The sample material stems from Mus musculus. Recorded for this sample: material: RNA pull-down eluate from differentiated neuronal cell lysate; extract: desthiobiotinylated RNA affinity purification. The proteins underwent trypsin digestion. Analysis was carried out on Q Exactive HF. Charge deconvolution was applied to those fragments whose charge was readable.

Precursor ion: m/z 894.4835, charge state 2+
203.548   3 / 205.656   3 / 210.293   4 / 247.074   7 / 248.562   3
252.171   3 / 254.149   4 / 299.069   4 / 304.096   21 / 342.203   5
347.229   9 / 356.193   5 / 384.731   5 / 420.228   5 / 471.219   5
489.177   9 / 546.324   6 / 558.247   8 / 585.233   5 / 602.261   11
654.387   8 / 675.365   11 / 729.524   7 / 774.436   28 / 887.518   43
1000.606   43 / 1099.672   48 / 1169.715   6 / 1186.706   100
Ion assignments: 347.229 is y3 +LSK, 546.324 is y5 +QA, 675.365 is y6 +E, 774.436 is y7 +V, 887.518 is y8 +L, 1000.606 is y9 +L, 1099.672 is y10 +V, 1186.706 is y11 +S, 247.074 is b2 +MD, 304.096 is b3 +G, 489.177 is b5 +AN, 602.261 is b6 +L, 585.233 is b6-17, 342.203 is LVE internal, 356.193 is GANL internal
Peptide call: MDGANLSVLLVEQALSK
Probability correct: 99%
Modifications: none
Explained intensity: 84%
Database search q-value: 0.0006
Protein's organism: Mus musculus
Residues whose order the peaks leave open: M1-D2, A4-N5, Q13-A14, L15-K17